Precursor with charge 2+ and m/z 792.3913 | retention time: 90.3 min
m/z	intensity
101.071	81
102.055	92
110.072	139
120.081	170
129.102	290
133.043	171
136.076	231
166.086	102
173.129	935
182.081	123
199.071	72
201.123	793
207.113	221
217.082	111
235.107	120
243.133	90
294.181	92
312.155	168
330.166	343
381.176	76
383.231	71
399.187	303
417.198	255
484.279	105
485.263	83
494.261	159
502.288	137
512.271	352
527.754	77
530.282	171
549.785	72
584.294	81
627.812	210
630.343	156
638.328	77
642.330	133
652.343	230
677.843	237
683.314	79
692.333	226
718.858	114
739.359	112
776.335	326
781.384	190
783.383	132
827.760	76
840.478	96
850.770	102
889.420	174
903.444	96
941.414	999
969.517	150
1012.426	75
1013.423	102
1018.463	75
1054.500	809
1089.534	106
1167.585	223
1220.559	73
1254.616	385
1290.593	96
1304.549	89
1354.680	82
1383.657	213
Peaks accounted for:
102.06: immonium E
120.08: immonium F
133.04: immonium C(cam)
166.09: y(1)+
173.13: a(2)+
199.07: internal-ES-H2O
201.12: b(2)+
217.08: internal-ES
243.13: internal-LE
294.18: y(2)+
312.16: b(3)-H2O+
330.17: b(3)+
399.19: b(4)-H2O+
417.20: b(4)+
502.29: a(5)+
512.27: b(5)-H2O+
527.75: y(8)++
530.28: b(5)+
584.29: y(9)++
627.81: y(10)++
652.34: y(5)+
692.33: y(11)++
781.38: y(6)+
783.38: precursor-H2O++
941.41: y(7)+
1054.50: y(8)+
1167.59: y(9)+
1254.62: y(10)+
1290.59: b(11)+
1383.66: y(11)+
Match: SLESLIC(cam)ESRDKF, probability 99%
PTMs: carbamidomethylation on C7; Elemental formula: C67H110N18O24S; Monoisotopic mass: 1582.7661 Da; Error: +1.2 ppm; Share of listed intensity explained: 66%; Bonds covered: 9 of 12; Protein: Unconventional myosin-VI (MYO6, Q9UM54); Taxon: Homo sapiens; Measured neutral mass: 1582.768 Da; Specificity: one end was not made by the enzyme; Residues whose order the peaks leave open: S1-L2, S9-D11

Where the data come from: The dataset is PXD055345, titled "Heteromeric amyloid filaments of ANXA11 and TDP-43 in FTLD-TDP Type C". Taxon: Homo sapiens. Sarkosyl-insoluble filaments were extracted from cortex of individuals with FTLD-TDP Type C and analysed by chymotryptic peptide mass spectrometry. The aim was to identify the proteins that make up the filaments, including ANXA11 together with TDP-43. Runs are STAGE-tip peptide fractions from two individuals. The sample: material: prefrontal cortex, sarkosyl-insoluble filament extract; clinical group: FTLD-TDP type C; extract: sarkosyl-insoluble, chymotrypsin digest; fraction: 3. The protease used was chymotrypsin. Precursors were fragmented using HCD; instrument: Q Exactive Plus.